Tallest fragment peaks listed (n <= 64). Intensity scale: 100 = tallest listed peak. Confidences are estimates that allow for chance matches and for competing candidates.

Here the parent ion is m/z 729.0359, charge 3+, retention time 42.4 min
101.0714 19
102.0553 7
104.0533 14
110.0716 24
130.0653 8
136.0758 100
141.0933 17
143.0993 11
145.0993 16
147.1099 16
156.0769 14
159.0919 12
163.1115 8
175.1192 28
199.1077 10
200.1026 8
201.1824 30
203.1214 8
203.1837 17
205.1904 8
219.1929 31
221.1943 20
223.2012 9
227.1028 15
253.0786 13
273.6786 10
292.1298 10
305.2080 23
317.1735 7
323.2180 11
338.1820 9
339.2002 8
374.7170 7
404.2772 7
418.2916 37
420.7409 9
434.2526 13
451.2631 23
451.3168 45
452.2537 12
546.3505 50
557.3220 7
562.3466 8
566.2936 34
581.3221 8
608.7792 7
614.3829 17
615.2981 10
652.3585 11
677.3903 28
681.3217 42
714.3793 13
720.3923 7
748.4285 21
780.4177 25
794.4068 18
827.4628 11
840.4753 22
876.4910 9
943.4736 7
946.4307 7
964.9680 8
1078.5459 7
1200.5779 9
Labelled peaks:
  175.1192 y1+
  338.1820 y2+
  451.2631 y3+
  566.2936 y4+
  681.3217 y5+
  794.4068 y6+
  418.2916 b1+
  546.3505 b2+
  677.3903 b3+
  748.4285 b4+
  876.4910 b5+
  1078.5459 b7+
  101.0714 immonium Q
  104.0533 immonium M
  136.0758 immonium Y
Likeliest peptide: (+304.21)-LQMAQSDANQIN(+0.98)N(+0.98)LYR
Confidence: 0.98
Next best: none found
Modifications: an iTRAQ 8-plex tag on the N-terminus, deamidation on N12 and deamidation on N13 | Theoretical neutral mass: 2184.0788 Da | Mass error: +3.2 ppm | Share of listed intensity explained: 41% | Bond coverage: 12 of 15 | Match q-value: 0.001 | Precursor neutral mass: 2184.086 Da | Order not fixed by the main ion series: S6-D7, A8-Q10

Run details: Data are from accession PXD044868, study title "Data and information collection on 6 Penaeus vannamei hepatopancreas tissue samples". Biological source: Penaeus vannamei. The enzyme used for digestion was trypsin. MS instrument: Q Exactive HF.